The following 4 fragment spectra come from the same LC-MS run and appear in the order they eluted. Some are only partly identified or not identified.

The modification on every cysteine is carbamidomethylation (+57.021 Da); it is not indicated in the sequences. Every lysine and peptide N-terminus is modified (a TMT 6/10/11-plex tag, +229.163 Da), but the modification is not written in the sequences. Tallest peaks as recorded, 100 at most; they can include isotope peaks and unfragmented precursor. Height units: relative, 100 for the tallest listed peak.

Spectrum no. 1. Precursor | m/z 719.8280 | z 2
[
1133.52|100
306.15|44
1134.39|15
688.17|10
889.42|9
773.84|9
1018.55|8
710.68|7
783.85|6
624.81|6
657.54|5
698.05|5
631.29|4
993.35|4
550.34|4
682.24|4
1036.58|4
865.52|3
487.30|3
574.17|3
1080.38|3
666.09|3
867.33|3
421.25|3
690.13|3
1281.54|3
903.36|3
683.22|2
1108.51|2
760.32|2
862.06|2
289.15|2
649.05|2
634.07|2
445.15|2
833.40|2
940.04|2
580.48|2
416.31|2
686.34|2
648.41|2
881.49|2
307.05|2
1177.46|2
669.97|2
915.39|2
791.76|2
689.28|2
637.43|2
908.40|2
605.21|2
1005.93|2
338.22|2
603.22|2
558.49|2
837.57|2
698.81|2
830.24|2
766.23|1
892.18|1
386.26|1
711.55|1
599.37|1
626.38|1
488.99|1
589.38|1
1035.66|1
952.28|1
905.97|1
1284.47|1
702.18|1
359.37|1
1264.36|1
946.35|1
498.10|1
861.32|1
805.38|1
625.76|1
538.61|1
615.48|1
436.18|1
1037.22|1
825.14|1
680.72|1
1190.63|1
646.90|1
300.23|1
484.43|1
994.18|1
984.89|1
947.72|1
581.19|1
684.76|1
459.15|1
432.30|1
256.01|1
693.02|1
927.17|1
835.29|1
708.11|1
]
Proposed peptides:
1. CIQEEEDMR, 65%
2. something else, 35%
Peak identities: 1133.52 b(7), 306.15 y(2), 1134.39 b(7) iso1, 889.42 b(5), 1018.55 b(6), 631.29 b(3), 550.34 y(4), 421.25 y(3), 760.32 b(4), 289.15 y(2)-NH3

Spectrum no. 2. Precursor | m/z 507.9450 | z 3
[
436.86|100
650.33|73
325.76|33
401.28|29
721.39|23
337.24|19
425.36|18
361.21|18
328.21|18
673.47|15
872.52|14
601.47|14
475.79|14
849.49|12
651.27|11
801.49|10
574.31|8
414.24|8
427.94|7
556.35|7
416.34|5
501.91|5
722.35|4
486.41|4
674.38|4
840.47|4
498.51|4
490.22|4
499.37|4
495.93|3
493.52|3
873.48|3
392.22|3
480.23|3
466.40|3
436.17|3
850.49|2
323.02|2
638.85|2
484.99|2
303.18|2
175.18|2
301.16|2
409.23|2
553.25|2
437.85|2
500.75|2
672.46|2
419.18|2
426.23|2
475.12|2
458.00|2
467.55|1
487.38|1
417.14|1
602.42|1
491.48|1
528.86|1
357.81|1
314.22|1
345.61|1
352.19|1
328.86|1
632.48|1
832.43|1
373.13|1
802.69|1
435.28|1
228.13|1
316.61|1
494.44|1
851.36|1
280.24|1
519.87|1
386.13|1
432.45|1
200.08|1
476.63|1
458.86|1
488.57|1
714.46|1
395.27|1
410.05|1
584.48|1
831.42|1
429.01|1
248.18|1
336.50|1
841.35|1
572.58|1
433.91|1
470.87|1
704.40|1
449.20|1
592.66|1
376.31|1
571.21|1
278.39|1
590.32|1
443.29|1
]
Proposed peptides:
1. SLGSVQAPSYGAR, 90%
Cleavages seen: 8 of 12
Peak identities: 436.86 b(7)^2, 650.33 y(6), 325.76 y(6)^2, 401.28 b(6)^2, 721.39 y(7), 337.24 b(5)^2, 425.36 y(8)^2, 361.21 y(7)^2, 673.47 b(5), 872.52 b(7), 601.47 b(10)-H2O^2, 849.49 y(8), 651.27 y(6) iso1, 801.49 b(6), 574.31 b(4), 556.35 b(4)-H2O, 722.35 y(7) iso1, 873.48 b(7) iso1, 392.22 b(6)-H2O^2, 850.49 y(8) iso1, 638.85 b(11)^2, 303.18 y(3), 175.18 y(1), 553.25 y(5), 802.69 b(6) iso1

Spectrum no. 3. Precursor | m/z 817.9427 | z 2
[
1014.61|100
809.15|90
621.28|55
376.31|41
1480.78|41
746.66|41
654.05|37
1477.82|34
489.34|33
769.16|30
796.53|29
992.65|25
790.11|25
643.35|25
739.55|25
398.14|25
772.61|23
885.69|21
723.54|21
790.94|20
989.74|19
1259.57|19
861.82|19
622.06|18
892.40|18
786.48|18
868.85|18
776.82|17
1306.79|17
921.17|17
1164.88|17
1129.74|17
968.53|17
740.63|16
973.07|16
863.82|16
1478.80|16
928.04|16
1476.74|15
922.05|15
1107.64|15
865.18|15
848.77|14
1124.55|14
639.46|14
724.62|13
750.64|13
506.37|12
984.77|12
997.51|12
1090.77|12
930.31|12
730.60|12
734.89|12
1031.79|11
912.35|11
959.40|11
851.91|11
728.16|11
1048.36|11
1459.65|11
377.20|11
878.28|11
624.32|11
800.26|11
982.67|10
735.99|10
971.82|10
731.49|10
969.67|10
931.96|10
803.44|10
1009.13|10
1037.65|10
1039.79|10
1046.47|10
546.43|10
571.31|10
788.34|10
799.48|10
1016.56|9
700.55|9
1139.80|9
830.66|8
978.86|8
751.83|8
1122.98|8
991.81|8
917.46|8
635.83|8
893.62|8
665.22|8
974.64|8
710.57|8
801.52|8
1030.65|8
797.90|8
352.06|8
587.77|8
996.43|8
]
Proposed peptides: no reliable match

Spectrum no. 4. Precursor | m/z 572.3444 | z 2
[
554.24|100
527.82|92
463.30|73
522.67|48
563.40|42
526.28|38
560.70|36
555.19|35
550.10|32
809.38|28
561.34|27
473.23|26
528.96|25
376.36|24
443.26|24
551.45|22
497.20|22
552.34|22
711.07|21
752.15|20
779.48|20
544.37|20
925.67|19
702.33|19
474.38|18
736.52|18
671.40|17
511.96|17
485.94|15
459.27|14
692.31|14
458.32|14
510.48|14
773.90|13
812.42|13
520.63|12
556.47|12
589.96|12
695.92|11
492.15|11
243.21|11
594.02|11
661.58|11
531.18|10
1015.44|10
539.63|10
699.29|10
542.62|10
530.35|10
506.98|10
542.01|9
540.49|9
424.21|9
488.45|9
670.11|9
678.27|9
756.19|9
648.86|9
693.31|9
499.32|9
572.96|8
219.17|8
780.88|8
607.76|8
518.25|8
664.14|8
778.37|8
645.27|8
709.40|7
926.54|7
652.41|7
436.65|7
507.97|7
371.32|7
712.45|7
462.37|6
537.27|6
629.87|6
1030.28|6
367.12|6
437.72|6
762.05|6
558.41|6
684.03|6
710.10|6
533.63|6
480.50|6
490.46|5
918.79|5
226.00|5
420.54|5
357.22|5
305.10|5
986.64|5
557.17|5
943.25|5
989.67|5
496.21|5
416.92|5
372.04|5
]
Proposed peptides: not identified

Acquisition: The specimen is from Homo sapiens. Experimental condition: fraction: 2. Cleavage enzyme: trypsin. Note that the data were acquired on Orbitrap Fusion Lumos with CID fragmentation. Low-resolution MS/MS; allow 0.5 m/z on fragment masses.